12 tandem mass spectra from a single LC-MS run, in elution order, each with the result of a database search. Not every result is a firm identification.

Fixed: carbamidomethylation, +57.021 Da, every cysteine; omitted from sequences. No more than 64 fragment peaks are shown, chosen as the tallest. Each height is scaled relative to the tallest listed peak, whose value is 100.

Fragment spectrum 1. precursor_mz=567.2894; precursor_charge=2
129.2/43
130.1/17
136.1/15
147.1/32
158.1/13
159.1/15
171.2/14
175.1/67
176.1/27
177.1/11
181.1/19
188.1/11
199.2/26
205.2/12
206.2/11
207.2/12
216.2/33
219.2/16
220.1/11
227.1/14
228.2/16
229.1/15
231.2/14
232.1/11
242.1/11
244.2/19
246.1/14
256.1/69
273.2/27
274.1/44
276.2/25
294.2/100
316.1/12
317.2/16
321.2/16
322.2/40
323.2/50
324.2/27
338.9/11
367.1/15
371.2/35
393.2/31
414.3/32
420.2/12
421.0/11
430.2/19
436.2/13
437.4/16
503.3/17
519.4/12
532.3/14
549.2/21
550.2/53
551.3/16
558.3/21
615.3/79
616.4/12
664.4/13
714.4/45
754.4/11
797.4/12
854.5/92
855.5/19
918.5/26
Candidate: SQGM(+15.99)VGQLAAR - very strong, 99%
Peak identities: 615.3 [y6], 256.1 [b3-NH3], 175.1 [y1], 714.4 [y7], 216.2 [b2], 273.2 [b3], 918.5 [y9], 558.3 [y5], 430.2 [y4], 317.2 [y3], 228.2 [y2-H2O], 246.1 [y2], 420.2 [b4], 616.4 [y6 isotope], 188.1 [a2]

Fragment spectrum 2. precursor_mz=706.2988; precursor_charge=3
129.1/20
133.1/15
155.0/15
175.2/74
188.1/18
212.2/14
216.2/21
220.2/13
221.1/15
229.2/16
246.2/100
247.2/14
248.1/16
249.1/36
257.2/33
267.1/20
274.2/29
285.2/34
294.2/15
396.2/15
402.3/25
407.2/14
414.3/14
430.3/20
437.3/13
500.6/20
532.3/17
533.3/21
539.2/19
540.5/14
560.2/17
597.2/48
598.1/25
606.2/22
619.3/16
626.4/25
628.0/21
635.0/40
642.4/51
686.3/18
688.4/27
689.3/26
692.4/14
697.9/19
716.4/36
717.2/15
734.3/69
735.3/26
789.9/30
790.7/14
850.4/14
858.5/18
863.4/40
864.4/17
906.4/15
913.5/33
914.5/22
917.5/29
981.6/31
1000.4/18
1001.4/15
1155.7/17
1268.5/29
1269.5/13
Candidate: CLQHFYGPNHEHCFN(+0.98)R - very strong, 98%
Peak identities: 246.2 [a2], 175.2 [y1], 734.3 [y5], 597.2 [y4], 635.0 [y10++], 863.4 [y6], 716.4 [y11++ or y5-H2O], 913.5 [y14-H2O++], 789.9 [y12++], 1268.5 [y10], 274.2 [b2], 735.3 [y5 isotope], 598.1 [y4 isotope], 402.3 [b3], 606.2 [y9++], 628.0 [b10++], 539.2 [b4], 858.5 [y13++], 686.3 [b5], 1000.4 [y7], 864.4 [y6 isotope], 906.4 [b7], 133.1 [a1], 692.4 [b11++], 437.3 [y3], 1269.5 [y10 isotope]

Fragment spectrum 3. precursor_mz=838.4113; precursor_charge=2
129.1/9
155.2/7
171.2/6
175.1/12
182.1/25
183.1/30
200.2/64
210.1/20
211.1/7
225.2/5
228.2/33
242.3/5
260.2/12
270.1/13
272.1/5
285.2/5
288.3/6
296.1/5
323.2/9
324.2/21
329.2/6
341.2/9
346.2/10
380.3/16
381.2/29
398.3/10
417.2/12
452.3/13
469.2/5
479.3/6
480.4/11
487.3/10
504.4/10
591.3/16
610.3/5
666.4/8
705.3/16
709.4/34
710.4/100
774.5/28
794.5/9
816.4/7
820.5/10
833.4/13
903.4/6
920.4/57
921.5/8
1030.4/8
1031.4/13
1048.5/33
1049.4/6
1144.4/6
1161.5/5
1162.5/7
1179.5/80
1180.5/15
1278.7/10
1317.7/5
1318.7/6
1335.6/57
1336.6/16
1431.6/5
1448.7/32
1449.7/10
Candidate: QVIGVMQSQNSSAGNR - very strong, 99%
Peak identities: 1179.5 [y11], 200.2 [a2], 1335.6 [y13], 920.4 [y9], 1048.5 [y10], 228.2 [b2], 1448.7 [y14], 381.2 [b4-NH3], 774.5 [y15++], 324.2 [b3-NH3], 210.1 [b2-H2O], 705.3 [y7], 1336.6 [y13 isotope], 591.3 [y6], 380.3 [b4-H2O], 1180.5 [y11 isotope], 1031.4 [y10-NH3], 833.4 [y8], 175.1 [y1], 417.2 [y4], 480.4 [b5-NH3], 398.3 [b4], 1449.7 [y14 isotope], 504.4 [y5], 1278.7 [y12], 346.2 [y3], 323.2 [b3-H2O], 341.2 [b3], 921.5 [y9 isotope], 1030.4 [y10-H2O], 816.4 [y8-NH3], 1162.5 [y11-NH3], 1049.4 [y10 isotope], 329.2 [y3-NH3], 479.3 [b5-H2O], 903.4 [y9-NH3], 1318.7 [y13-NH3], 469.2 [a5], 1161.5 [y11-H2O], 272.1 [y2-NH3], 1317.7 [y13-H2O], 610.3 [b6-H2O]

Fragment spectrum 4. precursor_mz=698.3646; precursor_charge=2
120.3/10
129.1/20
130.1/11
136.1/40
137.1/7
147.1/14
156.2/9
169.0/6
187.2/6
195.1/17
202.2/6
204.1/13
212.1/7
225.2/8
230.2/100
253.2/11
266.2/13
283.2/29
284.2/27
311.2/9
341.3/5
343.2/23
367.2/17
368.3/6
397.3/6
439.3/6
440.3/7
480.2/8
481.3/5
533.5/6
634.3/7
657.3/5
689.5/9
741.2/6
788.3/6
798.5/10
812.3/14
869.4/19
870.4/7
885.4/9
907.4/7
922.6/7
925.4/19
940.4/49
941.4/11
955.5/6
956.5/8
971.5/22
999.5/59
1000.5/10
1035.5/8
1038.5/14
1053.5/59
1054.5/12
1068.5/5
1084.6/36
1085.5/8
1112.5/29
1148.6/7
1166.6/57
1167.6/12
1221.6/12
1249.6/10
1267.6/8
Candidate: TQILAASYELHK plus a sodium ion in place of a proton (+21.982 Da), site not determined - strong, 90%
Peak identities: 230.2 [b2], 1053.5 [y9], 999.5 [b9], 1166.6 [y10], 940.4 [y8], 136.1 [Y immonium], 1084.6 [a10], 1112.5 [b10], 284.2 [y2], 343.2 [b3], 971.5 [a9], 129.1 [y1-H2O], 869.4 [y7], 147.1 [y1], 266.2 [y2-H2O], 1221.6 [a11], 1167.6 [y10 isotope], 1054.5 [y9 isotope], 941.4 [y8 isotope], 798.5 [y6], 1249.6 [b11], 1000.5 [b9 isotope], 689.5 [prec-H2O++], 1035.5 [y9-H2O], 1148.6 [y10-H2O], 870.4 [y7 isotope], 212.1 [b2-H2O], 202.2 [a2], 439.3 [b4-NH3], 397.3 [y3], 657.3 [a7]

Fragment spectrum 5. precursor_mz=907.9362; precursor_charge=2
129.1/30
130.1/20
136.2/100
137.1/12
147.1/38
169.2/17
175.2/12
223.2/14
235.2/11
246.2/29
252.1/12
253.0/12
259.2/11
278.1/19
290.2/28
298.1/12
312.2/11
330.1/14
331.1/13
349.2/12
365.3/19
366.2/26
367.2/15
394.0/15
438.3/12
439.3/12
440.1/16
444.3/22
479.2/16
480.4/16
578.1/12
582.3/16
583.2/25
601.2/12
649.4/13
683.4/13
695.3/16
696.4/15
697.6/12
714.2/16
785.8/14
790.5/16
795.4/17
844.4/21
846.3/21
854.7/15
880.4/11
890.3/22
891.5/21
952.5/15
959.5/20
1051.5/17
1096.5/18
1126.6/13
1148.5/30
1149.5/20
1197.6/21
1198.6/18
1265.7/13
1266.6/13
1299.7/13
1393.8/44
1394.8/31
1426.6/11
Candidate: GSYNPVTHIYTAQDVK + a sodium ion in place of a proton (+21.982 Da) (site open) - strong, 90%
Peak identities: 136.2 [Y immonium], 1393.8 [y12], 147.1 [y1], 1394.8 [y12 isotope], 129.1 [y1-H2O], 246.2 [y2], 290.2 [b3-H2O], 366.2 [y3-NH3], 1197.6 [y10], 846.3 [y7], 959.5 [y8], 365.3 [y3-H2O], 1198.6 [y10 isotope], 1096.5 [y9], 582.3 [y5], 480.4 [y8++], 952.5 [b9-NH3], 683.4 [y6], 601.2 [b6-NH3]

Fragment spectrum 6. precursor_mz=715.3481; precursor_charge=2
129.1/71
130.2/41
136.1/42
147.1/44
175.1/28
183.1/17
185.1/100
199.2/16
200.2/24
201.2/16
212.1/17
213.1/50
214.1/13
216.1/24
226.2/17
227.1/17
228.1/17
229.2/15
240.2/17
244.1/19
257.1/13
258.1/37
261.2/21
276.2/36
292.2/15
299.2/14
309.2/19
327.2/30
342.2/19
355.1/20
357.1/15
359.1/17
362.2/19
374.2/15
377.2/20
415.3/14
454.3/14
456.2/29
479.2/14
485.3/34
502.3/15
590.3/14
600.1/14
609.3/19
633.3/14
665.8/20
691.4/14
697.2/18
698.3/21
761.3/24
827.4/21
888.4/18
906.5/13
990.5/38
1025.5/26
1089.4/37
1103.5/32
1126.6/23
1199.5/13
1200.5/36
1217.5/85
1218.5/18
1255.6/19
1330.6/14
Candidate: VINLNDNTFTEK plus a sodium ion in place of a proton (+21.982 Da), site not determined - strong, 90%
Peak identities: 185.1 [a2], 1217.5 [y10], 129.1 [y1-H2O], 213.1 [b2], 147.1 [y1], 990.5 [y8], 258.1 [y2-H2O], 276.2 [y2], 1200.5 [y10-NH3], 1103.5 [y9], 327.2 [b3], 1025.5 [a9], 1126.6 [a10], 665.8 [y11++], 377.2 [y3], 609.3 [y10++], 1255.6 [a11], 309.2 [b3-H2O], 888.4 [b8-H2O], 1218.5 [y10 isotope], 299.2 [a3], 691.4 [b6], 1330.6 [y11], 906.5 [b8]

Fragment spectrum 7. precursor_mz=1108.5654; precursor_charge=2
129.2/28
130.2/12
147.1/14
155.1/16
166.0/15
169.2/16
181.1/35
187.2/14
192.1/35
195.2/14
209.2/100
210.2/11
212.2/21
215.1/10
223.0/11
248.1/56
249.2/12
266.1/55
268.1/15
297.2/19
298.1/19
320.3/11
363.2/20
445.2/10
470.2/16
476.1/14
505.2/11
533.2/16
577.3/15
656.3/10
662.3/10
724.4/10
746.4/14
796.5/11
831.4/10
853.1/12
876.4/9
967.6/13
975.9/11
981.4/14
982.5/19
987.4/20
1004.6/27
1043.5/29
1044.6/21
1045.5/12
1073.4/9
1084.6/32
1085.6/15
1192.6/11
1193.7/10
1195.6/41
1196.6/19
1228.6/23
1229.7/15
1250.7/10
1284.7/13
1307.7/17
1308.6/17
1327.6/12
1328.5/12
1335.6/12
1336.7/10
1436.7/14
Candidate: no confident match

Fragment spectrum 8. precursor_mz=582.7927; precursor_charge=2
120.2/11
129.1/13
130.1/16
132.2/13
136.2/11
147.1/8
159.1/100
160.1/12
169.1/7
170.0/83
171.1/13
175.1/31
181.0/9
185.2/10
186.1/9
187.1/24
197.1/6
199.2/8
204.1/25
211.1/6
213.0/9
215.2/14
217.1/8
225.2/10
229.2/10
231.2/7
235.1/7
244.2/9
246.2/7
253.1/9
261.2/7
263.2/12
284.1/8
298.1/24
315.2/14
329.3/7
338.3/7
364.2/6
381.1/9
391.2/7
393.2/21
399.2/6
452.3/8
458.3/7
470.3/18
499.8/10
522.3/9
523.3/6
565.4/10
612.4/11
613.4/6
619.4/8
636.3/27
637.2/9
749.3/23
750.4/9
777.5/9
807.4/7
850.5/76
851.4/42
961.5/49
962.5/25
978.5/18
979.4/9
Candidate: WQTLNEFAR - very strong, 99%
Peak identities: 850.5 [y7], 961.5 [y8-NH3], 851.4 [y7 isotope], 175.1 [y1], 636.3 [y5], 962.5 [y8-NH3 isotope], 298.1 [b2-NH3], 749.3 [y6], 393.2 [y3], 978.5 [y8], 315.2 [b2], 750.4 [y6 isotope], 979.4 [y8 isotope], 637.2 [y5 isotope], 522.3 [y4], 246.2 [y2], 399.2 [b3-NH3]

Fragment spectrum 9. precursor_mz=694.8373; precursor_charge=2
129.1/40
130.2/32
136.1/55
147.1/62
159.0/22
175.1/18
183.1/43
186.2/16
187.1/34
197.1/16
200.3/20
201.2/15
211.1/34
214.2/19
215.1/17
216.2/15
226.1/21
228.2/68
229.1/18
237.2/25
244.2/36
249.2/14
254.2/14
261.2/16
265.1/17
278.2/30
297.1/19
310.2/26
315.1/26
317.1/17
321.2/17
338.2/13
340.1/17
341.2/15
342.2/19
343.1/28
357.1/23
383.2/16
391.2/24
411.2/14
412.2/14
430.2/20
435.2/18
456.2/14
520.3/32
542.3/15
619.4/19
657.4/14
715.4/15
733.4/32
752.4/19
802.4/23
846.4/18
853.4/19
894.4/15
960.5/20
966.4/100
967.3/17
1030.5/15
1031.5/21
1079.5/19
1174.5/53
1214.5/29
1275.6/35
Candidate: ITSGPFEPDLYK and a sodium ion in place of a proton (+21.982 Da), position not fixed by the fragments - strong, 90%
Peak identities: 966.4 [b9], 147.1 [y1], 136.1 [Y immonium], 1174.5 [y10], 129.1 [y1-H2O], 1275.6 [y11], 187.1 [a2], 1214.5 [a11], 310.2 [y2], 1079.5 [b10], 215.1 [b2], 967.3 [b9 isotope], 197.1 [b2-H2O], 542.3 [y4-H2O], 1030.5 [y8], 657.4 [y5], 456.2 [b5]

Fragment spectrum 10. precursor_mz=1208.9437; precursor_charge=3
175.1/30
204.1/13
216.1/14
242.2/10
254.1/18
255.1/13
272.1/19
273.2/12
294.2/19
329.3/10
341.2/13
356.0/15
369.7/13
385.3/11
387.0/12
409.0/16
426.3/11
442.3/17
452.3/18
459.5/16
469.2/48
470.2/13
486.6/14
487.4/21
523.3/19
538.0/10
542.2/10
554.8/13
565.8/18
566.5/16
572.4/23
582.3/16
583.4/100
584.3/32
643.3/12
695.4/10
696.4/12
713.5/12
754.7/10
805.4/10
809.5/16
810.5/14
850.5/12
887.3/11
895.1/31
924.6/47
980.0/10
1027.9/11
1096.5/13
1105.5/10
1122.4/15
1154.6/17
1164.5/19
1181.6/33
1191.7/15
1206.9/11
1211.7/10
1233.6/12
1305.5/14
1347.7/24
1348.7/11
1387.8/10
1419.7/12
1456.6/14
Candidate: SQGTLIIHSEDPLTVKDPICAHGN(+0.98)DDLLPPVDR as its M+1 isotope - moderate, 75%; else SQGTLIIHSEDPLTVKDPICAHGNDDLLPPVDR as its M+2 isotope - very weak, 15%
Peak identities under the best match: 583.4 [y5], 469.2 [b9++ or b5-H2O], 924.6 [y8], 1181.6 [b11], 584.3 [y5 isotope], 895.1 [y16++ or b25-H2O+++], 175.1 [y1], 572.4 [a6], 487.4 [b5], 272.1 [y2-H2O], 1154.6 [y10], 582.3 [b6-H2O or b11-H2O++], 809.5 [y7], 216.1 [b2], 713.5 [b7], 850.5 [b8], 1419.7 [y13], 1348.7 [y12], 1387.8 [y25++], 695.4 [b7-H2O], 805.4 [b22+++], 1211.7 [y11]

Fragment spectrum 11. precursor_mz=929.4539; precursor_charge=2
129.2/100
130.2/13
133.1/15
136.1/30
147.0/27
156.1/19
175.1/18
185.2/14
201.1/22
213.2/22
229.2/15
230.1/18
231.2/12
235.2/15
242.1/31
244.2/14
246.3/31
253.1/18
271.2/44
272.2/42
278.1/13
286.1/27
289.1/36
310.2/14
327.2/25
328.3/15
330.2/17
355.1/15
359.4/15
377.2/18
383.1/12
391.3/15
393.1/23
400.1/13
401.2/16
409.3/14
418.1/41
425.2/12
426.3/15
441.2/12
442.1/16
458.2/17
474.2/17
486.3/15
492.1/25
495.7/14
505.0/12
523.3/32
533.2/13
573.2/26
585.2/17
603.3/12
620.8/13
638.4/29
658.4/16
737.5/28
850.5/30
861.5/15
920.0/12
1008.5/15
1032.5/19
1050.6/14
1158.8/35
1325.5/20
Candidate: CKEN(+0.98)GAFTVLVDNYVK - very strong, 98%
Peak identities: 129.2 [y1-H2O], 271.2 [b2-H2O], 418.1 [b3], 289.1 [b2], 523.3 [y4], 246.3 [y2], 850.5 [y7], 136.1 [Y immonium], 638.4 [y5], 737.5 [y6], 147.0 [y1], 573.2 [b5-NH3], 1325.5 [y12], 1032.5 [y9-H2O], 401.2 [b3-NH3], 229.2 [y2-NH3], 133.1 [a1], 391.3 [y3-H2O], 1008.5 [b9], 409.3 [y3], 1050.6 [y9], 533.2 [b4], 400.1 [b3-H2O]

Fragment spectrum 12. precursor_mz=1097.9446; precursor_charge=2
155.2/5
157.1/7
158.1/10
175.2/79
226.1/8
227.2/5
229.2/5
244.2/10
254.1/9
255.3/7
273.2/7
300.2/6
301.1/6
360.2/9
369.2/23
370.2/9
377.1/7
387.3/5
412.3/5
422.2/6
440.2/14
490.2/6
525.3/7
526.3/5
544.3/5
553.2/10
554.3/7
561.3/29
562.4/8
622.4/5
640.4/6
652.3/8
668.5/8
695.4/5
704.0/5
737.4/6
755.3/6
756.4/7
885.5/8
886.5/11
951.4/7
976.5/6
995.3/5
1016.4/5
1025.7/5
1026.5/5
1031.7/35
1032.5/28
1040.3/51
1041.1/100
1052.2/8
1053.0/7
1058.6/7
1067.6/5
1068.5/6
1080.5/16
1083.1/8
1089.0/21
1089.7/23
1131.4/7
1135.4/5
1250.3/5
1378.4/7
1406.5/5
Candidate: no reliable match

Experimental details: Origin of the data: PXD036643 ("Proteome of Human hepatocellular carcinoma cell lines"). Species sampled: Homo sapiens. Digestion: trypsin. For these measurements the instrument was Q Exactive HF and fragmentation was done by HCD. Fragments were measured at unit resolution, so match them within 0.5 m/z.